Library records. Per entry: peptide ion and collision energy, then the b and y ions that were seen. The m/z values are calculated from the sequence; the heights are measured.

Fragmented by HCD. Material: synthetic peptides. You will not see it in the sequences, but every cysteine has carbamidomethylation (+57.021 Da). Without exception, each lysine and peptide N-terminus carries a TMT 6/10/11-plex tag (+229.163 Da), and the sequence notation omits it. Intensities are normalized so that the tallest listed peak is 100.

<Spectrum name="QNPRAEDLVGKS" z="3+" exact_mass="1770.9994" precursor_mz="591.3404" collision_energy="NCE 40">
<mz>358.23 363.22 398.73 463.31 472.27 520.33 520.77 577.31 619.40 626.85 650.87 655.36 707.90 732.48 847.51 976.55 1040.53 1047.59 1153.62 1252.68</mz>
<I>18 14 3 5 44 54 100 9 23 5 7 3 4 35 8 2 11 5 3 2</I>
<label>"b1" "b4²⁺" "b5²⁺" "y2" "b2" "y3" "b7²⁺" "b8²⁺" "y4" "b9²⁺" "y10²⁺" "b10²⁺" "y11²⁺" "y5" "y6" "y7" "b7" "y8" "b8" "b9"</label>
</Spectrum>

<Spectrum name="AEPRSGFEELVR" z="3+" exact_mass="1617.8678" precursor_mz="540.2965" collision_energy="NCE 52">
<mz>175.12 274.19 301.21 342.21 387.27 396.72 414.23 430.25 487.77 516.31 552.29 595.32 616.81 645.36 792.43 849.45 936.48</mz>
<I>100 9 73 6 18 2 4 78 6 14 11 4 4 8 4 5 8</I>
<label>"y1" "y2" "b1" "b4²⁺" "y3" "y6²⁺" "b6²⁺" "b2" "b7²⁺" "y4" "b8²⁺" "y10²⁺" "b9²⁺" "y5" "y6" "y7" "y8"</label>
</Spectrum>

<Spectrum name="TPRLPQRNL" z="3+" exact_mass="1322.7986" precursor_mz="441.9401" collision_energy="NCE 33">
<mz>132.10 246.14 292.69 314.18 331.22 349.23 370.72 397.76 402.25 448.77 461.79 497.30 530.30 539.84 627.36 740.44</mz>
<I>8 5 85 37 59 31 6 5 10 3 46 30 16 7 100 19</I>
<label>"y1" "y2" "b3²⁺" "y5²⁺" "b1" "b4²⁺" "y6²⁺" "b5²⁺" "y3" "y7²⁺" "b6²⁺" "y8²⁺" "y4" "b7²⁺" "y5" "y6"</label>
</Spectrum>

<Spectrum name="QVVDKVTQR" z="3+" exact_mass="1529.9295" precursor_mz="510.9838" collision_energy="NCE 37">
<mz>175.12 303.18 358.23 404.23 430.78 457.30 503.29 514.83 537.83 556.37 564.36 587.36 614.89 671.39 678.92 860.55 975.58 1074.65 1173.72</mz>
<I>100 6 37 7 63 32 7 51 14 13 37 23 24 52 46 7 8 8 14</I>
<label>"y1" "y2" "b1" "y3" "y5²⁺" "b2" "y4" "b5²⁺" "y7²⁺" "b3" "b6²⁺" "y8²⁺" "b7²⁺" "b4" "b8²⁺" "y5" "y6" "y7" "y8"</label>
</Spectrum>

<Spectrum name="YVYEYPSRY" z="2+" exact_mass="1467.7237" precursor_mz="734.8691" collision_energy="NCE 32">
<mz>182.08 338.18 393.23 425.21 492.30 522.27 644.33 655.37 685.33 784.41 814.37 947.47 977.44 1076.50 1131.56</mz>
<I>3 4 63 2 45 33 28 29 60 100 15 48 28 32 6</I>
<label>"y1" "y2" "b1" "y3" "b2" "y4" "b8²⁺" "b3" "y5" "b4" "y6" "b5" "y7" "y8" "b7"</label>
</Spectrum>